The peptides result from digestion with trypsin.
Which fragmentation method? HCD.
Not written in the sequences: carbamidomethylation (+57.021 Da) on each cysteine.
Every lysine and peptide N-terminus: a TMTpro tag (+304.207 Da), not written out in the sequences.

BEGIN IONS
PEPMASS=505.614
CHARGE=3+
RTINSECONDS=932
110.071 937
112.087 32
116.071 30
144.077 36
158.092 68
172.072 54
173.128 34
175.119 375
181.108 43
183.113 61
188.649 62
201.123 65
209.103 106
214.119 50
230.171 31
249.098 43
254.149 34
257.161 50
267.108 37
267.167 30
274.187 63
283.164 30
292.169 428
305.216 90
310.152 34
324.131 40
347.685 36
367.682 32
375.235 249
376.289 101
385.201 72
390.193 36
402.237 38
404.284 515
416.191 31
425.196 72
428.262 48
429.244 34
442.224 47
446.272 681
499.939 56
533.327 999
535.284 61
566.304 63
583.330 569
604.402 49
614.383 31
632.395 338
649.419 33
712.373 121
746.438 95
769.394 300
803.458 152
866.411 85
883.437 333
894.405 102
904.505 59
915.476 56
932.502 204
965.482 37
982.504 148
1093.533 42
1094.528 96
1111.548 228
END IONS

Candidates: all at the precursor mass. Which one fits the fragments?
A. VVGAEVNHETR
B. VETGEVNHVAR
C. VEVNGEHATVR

Answer: C
Compare the matched b and y ions: 3 for A, 5 for B and 20 for C.

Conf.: very strong, 99%
Annotated peaks:
110.07 immonium H
112.09 immonium R-NH3
144.08 int(NG-CO)
158.09 y1-NH3
172.07 int(NG)
173.13 int(TV-CO)
175.12 y1
181.11 int(HA-CO)
183.11 int(TV-H2O)
201.12 int(TV)
209.10 int(HA)
214.12 int(VN)
249.10 int(EH-H2O)
257.16 y2-NH3
267.11 int(EH)
274.19 y2
283.16 y5-H2O²⁺
292.17 y5²⁺
305.22 tag ion
310.15 int(HAT)
324.13 int(GEH)
347.69 y6-H2O²⁺
375.24 y3
376.29 a1
385.20 y7²⁺
404.28 b1
428.26 y4-H2O
429.24 y4-NH3
442.22 y8²⁺
446.27 y4
499.94 prec-NH3³⁺
533.33 b2
535.28 b7²⁺
566.30 y5-NH3
583.33 y5
604.40 a3
614.38 b3-H2O
632.40 b3
712.37 y6
746.44 b4
769.39 y7
803.46 b5
866.41 y8-NH3
883.44 y8
904.51 a6
915.48 b6-NH3
932.50 b6
965.48 y9-NH3
982.50 y9
1093.53 y10-H2O
1094.53 y10-NH3
1111.55 y10